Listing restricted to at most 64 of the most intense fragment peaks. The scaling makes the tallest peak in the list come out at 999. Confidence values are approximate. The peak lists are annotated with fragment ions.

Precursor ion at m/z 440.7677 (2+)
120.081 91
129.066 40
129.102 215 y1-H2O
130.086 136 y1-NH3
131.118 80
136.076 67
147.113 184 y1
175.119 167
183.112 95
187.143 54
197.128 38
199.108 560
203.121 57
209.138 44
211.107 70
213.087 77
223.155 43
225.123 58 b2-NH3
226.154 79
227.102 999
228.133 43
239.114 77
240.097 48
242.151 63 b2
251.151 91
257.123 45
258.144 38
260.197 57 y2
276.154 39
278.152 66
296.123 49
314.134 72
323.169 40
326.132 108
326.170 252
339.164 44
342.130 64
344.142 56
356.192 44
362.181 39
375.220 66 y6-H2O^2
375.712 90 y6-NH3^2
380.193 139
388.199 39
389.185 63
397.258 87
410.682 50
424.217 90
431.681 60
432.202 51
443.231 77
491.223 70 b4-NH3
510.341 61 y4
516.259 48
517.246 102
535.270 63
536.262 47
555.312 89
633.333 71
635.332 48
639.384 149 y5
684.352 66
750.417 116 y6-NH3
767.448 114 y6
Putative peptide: LQEHLIK
Est. probability: 0.75
Also possible: LQHLLEK (prob. 0.20)
More than one sequence is compatible with the scan.
Observed mass: 879.521 Da

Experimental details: The sample derives from Homo sapiens. Sample details: strain: HBMEC (human brain microvascular endothelial cells). The digesting enzyme was trypsin. The spectra come from Q Exactive HF, and fragmentation was by HCD.